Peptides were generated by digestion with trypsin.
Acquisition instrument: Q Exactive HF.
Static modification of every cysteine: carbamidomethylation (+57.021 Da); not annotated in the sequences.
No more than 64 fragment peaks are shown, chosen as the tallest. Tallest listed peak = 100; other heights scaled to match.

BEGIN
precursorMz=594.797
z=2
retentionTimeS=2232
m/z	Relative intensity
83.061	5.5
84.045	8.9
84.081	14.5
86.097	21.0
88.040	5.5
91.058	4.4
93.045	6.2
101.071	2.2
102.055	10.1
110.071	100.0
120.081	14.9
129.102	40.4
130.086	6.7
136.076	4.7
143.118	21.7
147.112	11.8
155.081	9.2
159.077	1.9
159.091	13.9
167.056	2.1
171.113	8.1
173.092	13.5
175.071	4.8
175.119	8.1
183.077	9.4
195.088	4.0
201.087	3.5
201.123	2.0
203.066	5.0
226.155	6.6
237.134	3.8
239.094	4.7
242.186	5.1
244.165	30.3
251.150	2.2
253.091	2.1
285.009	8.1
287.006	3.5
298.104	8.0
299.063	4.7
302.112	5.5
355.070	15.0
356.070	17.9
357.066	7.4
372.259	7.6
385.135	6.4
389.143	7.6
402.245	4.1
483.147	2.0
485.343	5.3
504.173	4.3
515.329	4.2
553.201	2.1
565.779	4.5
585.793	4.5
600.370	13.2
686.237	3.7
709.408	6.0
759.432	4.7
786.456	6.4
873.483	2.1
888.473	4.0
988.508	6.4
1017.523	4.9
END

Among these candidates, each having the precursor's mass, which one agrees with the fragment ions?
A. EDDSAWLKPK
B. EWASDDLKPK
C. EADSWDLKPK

Answer: C
Ion matches (b and y): 4 for A, 6 for B and 9 for C.

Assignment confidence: 0.99
Assignments: 147.11 [y1], 244.17 [y2], 372.26 [y3], 485.34 [y4], 600.37 [y5], 786.46 [y6], 873.48 [y7], 988.51 [y8], 201.09 [b2], 129.10 [y1-H2O], 130.09 [y1-NH3], 226.16 [y2-H2O], 183.08 [b2-H2O], 298.10 [b3-H2O], 385.14 [b4-H2O], 686.24 [b6-H2O], 102.06 [a1], 173.09 [a2], 585.79 [parent-H2O(2+)], 389.14 [DSW internal], 504.17 [DSWD internal], 84.05 [E-H2O immonium], 84.08 [K-NH3 immonium], 86.10 [L/I immonium], 88.04 [D immonium], 159.09 [W immonium]